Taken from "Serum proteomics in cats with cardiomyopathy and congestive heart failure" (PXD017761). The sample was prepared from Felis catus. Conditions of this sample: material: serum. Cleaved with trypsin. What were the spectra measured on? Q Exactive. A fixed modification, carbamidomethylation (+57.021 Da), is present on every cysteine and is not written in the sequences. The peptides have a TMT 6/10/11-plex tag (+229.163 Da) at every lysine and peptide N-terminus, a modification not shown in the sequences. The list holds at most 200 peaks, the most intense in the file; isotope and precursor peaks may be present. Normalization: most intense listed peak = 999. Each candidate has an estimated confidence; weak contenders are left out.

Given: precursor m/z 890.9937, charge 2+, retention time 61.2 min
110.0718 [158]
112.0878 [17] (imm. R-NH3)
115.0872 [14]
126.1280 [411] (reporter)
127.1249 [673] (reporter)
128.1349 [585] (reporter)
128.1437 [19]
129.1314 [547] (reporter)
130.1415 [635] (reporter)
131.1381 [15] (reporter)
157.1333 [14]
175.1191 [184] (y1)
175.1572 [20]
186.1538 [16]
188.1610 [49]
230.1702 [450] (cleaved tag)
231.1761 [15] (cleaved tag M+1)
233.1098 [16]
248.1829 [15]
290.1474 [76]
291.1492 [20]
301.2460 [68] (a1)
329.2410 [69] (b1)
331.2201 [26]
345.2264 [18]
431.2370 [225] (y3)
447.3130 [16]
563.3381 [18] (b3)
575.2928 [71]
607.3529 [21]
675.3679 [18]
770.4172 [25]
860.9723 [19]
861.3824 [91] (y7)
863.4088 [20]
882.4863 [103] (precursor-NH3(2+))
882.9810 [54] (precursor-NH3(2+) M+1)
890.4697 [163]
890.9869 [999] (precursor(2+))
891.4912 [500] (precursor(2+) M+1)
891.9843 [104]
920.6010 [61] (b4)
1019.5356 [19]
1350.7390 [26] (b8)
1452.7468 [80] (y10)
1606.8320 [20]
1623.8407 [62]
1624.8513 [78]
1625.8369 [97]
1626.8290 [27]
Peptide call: VSFKPSMDQQR
Assignment confidence: 98%
Mods: only the fixed ones | Elemental formula: C72[13C]8H131N19[15N]2O22S | Mass error: +1.2 ppm | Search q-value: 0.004 | From protein: Inter-alpha-trypsin inhibitor heavy chain H3 (ITIH3, A0ABI8ADJ3) | Neutral mass: 1779.973 Da | Order not fixed by the main ion series: S2-F3, P5-D8